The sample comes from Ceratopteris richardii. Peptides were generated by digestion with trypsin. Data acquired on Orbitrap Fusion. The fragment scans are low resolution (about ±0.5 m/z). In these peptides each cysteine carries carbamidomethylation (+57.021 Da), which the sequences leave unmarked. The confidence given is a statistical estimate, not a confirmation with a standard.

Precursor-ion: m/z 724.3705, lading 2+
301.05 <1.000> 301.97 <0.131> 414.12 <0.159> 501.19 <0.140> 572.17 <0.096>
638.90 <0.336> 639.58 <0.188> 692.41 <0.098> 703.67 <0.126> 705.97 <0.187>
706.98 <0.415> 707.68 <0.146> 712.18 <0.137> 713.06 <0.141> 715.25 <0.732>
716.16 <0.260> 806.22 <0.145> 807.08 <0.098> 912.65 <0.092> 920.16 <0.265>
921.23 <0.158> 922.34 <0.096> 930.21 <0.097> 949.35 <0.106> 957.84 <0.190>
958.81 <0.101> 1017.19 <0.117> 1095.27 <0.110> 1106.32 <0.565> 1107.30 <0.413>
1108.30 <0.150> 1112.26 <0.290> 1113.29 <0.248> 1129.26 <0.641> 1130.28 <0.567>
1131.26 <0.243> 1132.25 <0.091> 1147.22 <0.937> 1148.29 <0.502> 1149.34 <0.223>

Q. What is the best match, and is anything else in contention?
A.
1. GNGIWNSFASIPGK | 99%

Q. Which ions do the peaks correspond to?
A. y(3) = 301.05, y(4) = 414.12, y(5) = 501.19, y(6) = 572.17, y(8) = 806.22, y(9) = 920.16, y(10) = 1106.32, y(12)^2+ = 638.90, b(11) = 1147.22, b(7)-NH3 = 712.18, b(9)-NH3 = 930.21, b(10)-NH3 = 1017.19, b(11)-H2O = 1129.26, precursor-H2O^2+ = 715.25, y(9) isotope = 921.23, y(10) isotope = 1107.30, b(11)-H2O isotope = 1130.28, b(11) isotope = 1148.29